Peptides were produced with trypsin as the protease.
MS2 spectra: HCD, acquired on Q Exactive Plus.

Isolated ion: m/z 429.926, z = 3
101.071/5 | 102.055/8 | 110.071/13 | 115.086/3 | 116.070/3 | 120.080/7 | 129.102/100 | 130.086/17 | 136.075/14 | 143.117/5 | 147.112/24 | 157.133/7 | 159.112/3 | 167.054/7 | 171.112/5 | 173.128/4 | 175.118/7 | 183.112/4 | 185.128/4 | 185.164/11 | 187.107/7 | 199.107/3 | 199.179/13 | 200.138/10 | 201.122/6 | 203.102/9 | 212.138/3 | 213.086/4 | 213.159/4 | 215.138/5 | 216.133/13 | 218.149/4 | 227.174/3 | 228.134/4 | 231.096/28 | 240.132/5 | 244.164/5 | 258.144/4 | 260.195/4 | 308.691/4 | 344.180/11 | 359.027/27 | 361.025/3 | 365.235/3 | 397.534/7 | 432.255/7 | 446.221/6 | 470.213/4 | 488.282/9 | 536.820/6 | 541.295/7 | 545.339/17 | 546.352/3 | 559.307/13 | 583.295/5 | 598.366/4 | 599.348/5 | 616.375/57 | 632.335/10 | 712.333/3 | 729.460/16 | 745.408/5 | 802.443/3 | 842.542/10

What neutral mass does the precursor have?
Taking the proton mass 1.00728 off the m/z and then multiplying by 3 gives 1286.756 Da.

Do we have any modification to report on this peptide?
Yes (deamidation on Q4).

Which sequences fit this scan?
SKTQ[Deamidated]LIAIREK
Conf.: 95%

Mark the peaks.
147.112 = y1+, 432.255 = y3+, 545.339 = y4+, 616.375 = y5+, 308.691 = y5++, 729.460 = y6+, 365.235 = y6++, 842.542 = y7+, 536.820 = y9++, 216.133 = b2+, 446.221 = b4+, 559.307 = b5+, 129.102 = y1-H2O+, 130.086 = y1-NH3+, 258.144 = y2-H2O+, 598.366 = y5-H2O+, 599.348 = y5-NH3+, 199.107 = b2-NH3+, 541.295 = b5-H2O+, 344.180 = internal TQ[Deamidated]L, 102.055 = immonium E

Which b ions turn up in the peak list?
b2, b4 and b5.